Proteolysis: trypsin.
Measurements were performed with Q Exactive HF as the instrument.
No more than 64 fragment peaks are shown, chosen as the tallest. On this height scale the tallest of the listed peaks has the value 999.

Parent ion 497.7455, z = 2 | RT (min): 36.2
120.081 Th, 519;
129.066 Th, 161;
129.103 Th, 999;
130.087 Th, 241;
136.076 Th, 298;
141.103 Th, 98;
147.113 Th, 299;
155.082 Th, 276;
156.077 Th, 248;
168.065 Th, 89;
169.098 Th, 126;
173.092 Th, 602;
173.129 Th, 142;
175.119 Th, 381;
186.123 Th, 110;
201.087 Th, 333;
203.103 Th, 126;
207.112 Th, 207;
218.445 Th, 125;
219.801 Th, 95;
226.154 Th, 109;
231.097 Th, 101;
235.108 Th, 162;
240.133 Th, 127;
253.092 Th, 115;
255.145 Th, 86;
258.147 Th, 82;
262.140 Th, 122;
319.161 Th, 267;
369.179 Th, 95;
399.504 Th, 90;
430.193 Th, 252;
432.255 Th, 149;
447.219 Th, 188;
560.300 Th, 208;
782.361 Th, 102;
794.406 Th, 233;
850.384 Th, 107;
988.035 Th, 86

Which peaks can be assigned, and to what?
129.103 y1-H2O, 173.092 a2, 120.081 imm F, 201.087 b2, 147.113 y1, 319.161 y3, 430.193 y4-NH3, 130.087 y1-NH3, 794.406 y7, 560.300 y5, 207.112 internal-SF-CO, 447.219 y4, 235.108 internal-SF, 262.140 y2

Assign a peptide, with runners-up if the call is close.
#1 AESFLQGDK [0.99]

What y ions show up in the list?
y1, y2, y3, y4, y5 and y7.

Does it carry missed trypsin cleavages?
No, none.

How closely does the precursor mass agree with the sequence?
Theory gives m/z 497.7456; the error is then -0.3 ppm.

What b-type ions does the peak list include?
b2.